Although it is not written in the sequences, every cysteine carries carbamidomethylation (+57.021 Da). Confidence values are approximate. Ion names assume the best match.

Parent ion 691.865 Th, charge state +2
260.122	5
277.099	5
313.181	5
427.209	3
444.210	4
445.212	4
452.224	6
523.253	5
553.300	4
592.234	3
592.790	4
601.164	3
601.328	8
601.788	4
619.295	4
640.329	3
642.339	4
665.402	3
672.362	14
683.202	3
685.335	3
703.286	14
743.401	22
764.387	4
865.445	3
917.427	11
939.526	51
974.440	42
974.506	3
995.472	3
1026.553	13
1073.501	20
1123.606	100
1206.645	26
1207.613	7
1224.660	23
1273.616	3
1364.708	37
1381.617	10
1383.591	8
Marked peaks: 601.328: y5; 672.362: y6 +A; 743.401: y7 +A; 939.526: y9 +PV; 1026.553: y10 +S; 1123.606: y11 +P; 1224.660: y12 +T; 260.122: b3 +TGT; 444.210: b5 +PS; 640.329: b7 +PV; 553.300: y11-H2O²⁺; 1206.645: y12-H2O; 1207.613: y12-NH3; 523.253: b6-H2O; 764.387: b9-H2O; 865.445: b10-H2O
Match: TGTPSPVAATEPVR
Estimated confidence: very strong, 99%
Other candidates: none in contention
Modified residues: none
Formula: C59H99N17O21
Theoretical neutral mass: 1381.7201 Da
Share of listed intensity explained: 58%
Bond coverage: 7 of 13
Source protein: NADH-quinone oxidoreductase subunit D (nuoD, A0A0H3C9C5)
Protein positions: 2-15
Organism: Caulobacter vibrioides
Order not fixed by the main ion series: T1-G2, P6-V7, T10-R14

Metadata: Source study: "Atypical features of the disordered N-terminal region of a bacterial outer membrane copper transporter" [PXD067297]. Sample from Caulobacter vibrioides NA1000. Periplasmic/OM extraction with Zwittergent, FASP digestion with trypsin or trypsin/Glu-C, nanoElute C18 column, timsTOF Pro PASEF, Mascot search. Experimental condition: strain: NA1000; medium: PYE. The protein sample was treated with trypsin for digestion. Run on timsTOF Pro.